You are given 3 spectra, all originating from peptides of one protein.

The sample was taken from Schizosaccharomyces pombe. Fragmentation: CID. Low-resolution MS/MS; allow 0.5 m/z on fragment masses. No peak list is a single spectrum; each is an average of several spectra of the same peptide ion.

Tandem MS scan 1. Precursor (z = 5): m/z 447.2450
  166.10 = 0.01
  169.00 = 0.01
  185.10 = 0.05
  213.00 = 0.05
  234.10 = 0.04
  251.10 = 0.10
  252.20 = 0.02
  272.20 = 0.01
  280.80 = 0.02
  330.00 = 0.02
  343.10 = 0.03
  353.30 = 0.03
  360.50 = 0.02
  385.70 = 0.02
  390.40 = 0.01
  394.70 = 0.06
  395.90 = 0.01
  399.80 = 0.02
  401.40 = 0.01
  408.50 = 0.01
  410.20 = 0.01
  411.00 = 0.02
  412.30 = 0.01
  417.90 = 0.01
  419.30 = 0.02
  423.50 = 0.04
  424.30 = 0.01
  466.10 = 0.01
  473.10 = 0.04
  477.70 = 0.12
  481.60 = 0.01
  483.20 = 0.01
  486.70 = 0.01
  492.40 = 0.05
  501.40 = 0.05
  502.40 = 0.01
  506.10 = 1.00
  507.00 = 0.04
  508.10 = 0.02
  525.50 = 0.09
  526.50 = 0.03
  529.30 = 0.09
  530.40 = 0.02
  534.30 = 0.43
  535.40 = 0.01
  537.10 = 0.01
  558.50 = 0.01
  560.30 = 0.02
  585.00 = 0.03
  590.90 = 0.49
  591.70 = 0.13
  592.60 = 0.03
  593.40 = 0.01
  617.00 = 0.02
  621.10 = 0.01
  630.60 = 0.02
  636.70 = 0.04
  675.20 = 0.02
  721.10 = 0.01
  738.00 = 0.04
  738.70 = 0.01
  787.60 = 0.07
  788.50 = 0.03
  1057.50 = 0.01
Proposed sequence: VLIHPVVGMTKPGDIDHFTR [0.99]
Fragment assignments:
- a2, 185.10
- y3, 423.50
- y14^3, 525.50
- y9^2, 529.30
- y16^3, 590.90
- y5, 675.20
- y13^2, 738.00

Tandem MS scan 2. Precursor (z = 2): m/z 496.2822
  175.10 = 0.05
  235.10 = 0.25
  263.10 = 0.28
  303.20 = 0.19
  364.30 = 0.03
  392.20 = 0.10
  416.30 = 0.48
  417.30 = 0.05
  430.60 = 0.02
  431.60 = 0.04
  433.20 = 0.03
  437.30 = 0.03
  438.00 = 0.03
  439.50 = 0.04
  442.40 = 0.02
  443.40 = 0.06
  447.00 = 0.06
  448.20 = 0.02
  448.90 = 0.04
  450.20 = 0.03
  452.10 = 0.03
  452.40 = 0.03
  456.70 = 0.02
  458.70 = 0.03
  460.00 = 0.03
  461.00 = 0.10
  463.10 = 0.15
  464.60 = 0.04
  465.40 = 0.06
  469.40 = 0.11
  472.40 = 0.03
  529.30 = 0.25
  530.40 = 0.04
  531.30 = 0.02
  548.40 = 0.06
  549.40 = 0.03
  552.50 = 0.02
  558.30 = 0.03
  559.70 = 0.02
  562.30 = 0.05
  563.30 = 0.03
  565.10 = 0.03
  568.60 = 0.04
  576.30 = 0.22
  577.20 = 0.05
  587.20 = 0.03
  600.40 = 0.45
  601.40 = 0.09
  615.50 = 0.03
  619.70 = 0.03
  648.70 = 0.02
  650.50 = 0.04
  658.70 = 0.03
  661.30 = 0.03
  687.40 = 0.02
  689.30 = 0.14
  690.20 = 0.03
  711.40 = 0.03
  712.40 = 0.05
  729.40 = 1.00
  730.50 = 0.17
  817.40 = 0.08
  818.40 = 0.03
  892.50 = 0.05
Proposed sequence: VYEAILQR [0.99]
Fragment assignments:
- y1, 175.10
- a2, 235.10
- b2, 263.10
- y2, 303.20
- b3, 392.20
- y3, 416.30
- y3 M+1, 417.30
- b4, 463.10
- y4, 529.30
- y4 M+1, 530.40
- b5-H2O, 558.30
- b5, 576.30
- b5 M+1, 577.20
- y5, 600.40
- y5 M+1, 601.40
- b6, 689.30
- b6 M+1, 690.20
- y6-H2O, 711.40
- y6-NH3, 712.40
- y6, 729.40
- y6 M+1, 730.50
- b7, 817.40
- b7 M+1, 818.40
- y7, 892.50

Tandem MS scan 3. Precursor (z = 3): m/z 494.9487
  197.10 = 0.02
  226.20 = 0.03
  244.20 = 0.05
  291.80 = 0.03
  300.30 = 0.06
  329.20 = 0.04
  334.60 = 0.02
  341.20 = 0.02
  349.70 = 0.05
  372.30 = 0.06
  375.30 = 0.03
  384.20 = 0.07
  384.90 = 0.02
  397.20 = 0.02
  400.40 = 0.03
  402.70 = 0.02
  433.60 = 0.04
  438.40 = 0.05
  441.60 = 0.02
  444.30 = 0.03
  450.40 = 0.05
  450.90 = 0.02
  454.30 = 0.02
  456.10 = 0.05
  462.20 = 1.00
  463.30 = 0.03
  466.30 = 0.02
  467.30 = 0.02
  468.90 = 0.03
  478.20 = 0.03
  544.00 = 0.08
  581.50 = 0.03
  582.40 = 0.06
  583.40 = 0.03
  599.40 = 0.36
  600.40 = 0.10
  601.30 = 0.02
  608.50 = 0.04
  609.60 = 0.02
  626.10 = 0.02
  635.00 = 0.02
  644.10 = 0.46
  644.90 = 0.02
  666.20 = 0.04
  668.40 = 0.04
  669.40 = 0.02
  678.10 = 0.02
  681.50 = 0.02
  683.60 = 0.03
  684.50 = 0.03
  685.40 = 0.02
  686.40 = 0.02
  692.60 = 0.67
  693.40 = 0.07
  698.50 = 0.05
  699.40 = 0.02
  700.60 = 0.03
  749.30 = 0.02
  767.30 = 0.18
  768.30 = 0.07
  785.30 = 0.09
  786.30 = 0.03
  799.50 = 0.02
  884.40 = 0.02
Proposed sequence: VPAEWTTVNIKPK [0.99]
Fragment assignments:
- b2, 197.10
- y2-H2O, 226.20
- y2, 244.20
- y3, 372.30
- b4, 397.20
- y8^2, 450.90
- y12^3, 462.20
- y9^2, 544.00
- y5-NH3, 582.40
- y5, 599.40
- y5 M+1, 600.40
- y10^2, 608.50
- y11^2, 644.10
- y12^2, 692.60
- y6, 698.50
- y6 M+1, 699.40
- b7-H2O, 767.30
- b7-H2O M+1, 768.30
- b7, 785.30
- b7 M+1, 786.30
- y7, 799.50

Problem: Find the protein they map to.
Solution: Sulfate adenylyltransferase (sua1, P78937).

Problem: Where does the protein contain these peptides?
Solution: VLIHPVVGMTKPGDIDHFTR (217-236), VYEAILQR (239-246), VPAEWTTVNIKPK (458-470).

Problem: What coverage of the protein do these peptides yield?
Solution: 41 out of 490 residues (8%).